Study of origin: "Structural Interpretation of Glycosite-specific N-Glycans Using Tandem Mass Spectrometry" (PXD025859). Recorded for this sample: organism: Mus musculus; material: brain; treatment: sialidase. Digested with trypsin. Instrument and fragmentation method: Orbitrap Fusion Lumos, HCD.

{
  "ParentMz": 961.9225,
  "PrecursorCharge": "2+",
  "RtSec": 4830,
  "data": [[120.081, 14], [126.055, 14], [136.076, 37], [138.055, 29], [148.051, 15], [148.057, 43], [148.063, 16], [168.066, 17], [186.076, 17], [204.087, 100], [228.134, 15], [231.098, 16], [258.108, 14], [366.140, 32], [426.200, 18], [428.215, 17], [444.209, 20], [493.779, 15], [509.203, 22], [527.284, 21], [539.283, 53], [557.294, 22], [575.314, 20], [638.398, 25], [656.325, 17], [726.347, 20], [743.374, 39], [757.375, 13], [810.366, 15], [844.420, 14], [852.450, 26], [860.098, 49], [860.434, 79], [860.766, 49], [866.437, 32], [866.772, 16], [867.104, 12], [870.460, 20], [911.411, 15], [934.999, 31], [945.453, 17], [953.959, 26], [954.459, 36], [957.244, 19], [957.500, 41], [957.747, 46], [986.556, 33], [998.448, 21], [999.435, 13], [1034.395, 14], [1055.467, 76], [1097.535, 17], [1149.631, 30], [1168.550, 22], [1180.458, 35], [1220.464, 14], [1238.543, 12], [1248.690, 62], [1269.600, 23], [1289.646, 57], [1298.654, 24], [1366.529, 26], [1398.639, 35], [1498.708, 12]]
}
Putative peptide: DNLTLWTSDTQGDEAEAG (low)
Matched peaks:
- 539.28: b5-H2O
- 743.37: b6
- 1180.46: y12
- 1366.53: y13
- 557.29: b5
- 726.35: b6-NH3
- 444.21: b4
- 426.20: b4-H2O
- 844.42: b7
- 258.11: y3-H2O